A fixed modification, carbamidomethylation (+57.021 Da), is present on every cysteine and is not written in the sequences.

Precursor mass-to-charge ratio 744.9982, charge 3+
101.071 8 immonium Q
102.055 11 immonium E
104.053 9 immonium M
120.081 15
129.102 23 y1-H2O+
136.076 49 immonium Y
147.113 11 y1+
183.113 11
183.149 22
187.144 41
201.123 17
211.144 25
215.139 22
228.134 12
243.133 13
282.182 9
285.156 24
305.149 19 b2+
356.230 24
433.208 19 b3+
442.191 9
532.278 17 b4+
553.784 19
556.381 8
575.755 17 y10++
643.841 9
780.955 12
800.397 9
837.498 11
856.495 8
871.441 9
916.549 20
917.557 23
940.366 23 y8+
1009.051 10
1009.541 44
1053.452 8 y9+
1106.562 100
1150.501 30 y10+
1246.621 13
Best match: (+27.99)-LYQVQYEMPLCDQDSTSK
Certainty: low
Observed mass: 2231.973 Da

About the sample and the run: Source species: Mus musculus. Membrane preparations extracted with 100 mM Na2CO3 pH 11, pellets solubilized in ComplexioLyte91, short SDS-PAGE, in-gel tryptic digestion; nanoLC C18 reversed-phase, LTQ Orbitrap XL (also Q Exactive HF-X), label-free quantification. Recorded for this sample: genotype: wild type; material: skeletal muscle; extract: integral membrane fraction (carbonate-extracted); time: adult. The peptides come from proteins digested with trypsin.